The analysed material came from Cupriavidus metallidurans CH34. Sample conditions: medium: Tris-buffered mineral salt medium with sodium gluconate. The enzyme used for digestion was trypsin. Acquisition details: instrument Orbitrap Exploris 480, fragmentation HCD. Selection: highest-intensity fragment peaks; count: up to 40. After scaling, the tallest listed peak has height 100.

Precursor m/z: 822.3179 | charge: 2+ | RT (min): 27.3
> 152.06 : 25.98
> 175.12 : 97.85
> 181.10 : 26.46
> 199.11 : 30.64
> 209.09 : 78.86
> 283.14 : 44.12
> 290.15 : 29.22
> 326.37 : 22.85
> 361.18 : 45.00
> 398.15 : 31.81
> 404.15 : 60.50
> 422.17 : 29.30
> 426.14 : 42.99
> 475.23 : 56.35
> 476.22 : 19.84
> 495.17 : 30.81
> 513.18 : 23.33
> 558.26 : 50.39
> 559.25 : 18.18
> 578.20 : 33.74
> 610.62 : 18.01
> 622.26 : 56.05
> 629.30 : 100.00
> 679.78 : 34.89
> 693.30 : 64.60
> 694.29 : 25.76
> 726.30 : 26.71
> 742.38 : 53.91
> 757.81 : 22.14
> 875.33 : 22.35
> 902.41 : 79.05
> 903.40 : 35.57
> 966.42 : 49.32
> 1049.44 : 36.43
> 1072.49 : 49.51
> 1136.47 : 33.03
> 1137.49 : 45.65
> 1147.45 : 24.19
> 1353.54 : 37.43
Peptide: EPGC[Carbamidomethyl]SM[Oxidation]C[Carbamidomethyl]LAM[Oxidation]NADR (99%)
Modified residues: carbamidomethylation on C4, oxidation on M6, carbamidomethylation on C7 and oxidation on M10 | Chemical formula: C61H102N20O25S4 | Monoisotopic mass: 1642.6208 Da | Mass error: +0.3 ppm | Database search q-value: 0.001 | Protein match: 3-isopropylmalate dehydratase large subunit (leuC, Q1LKH4) | Protein positions: 407-420 | Taxon: Cupriavidus metallidurans | Neutral mass: 1642.621 Da | Order taken from the database: E1-M6, C7-L8
Assigned peaks:
> 152.06 : 25.98 "none"
> 175.12 : 97.85 "y1"
> 181.10 : 26.46 "none"
> 199.11 : 30.64 "a2"
> 209.09 : 78.86 "b2-H2O"
> 283.14 : 44.12 "none"
> 290.15 : 29.22 "y2"
> 326.37 : 22.85 "none"
> 361.18 : 45.00 "y3"
> 398.15 : 31.81 "none"
> 404.15 : 60.50 "none"
> 422.17 : 29.30 "none"
> 426.14 : 42.99 "b4-H2O"
> 475.23 : 56.35 "y4"
> 476.22 : 19.84 "none"
> 495.17 : 30.81 "none"
> 513.18 : 23.33 "b5-H2O"
> 558.26 : 50.39 "y5-CH4SO"
> 559.25 : 18.18 "none"
> 578.20 : 33.74 "none"
> 610.62 : 18.01 "none"
> 622.26 : 56.05 "y5"
> 629.30 : 100.00 "y6-CH4SO"
> 679.78 : 34.89 "none"
> 693.30 : 64.60 "y6"
> 694.29 : 25.76 "none"
> 726.30 : 26.71 "none"
> 742.38 : 53.91 "y7-CH4SO"
> 757.81 : 22.14 "none"
> 875.33 : 22.35 "none"
> 902.41 : 79.05 "y8-CH4SO"
> 903.40 : 35.57 "none"
> 966.42 : 49.32 "y8"
> 1049.44 : 36.43 "none"
> 1072.49 : 49.51 "none"
> 1136.47 : 33.03 "none"
> 1137.49 : 45.65 "none"
> 1147.45 : 24.19 "none"
> 1353.54 : 37.43 "y12-CH4SO"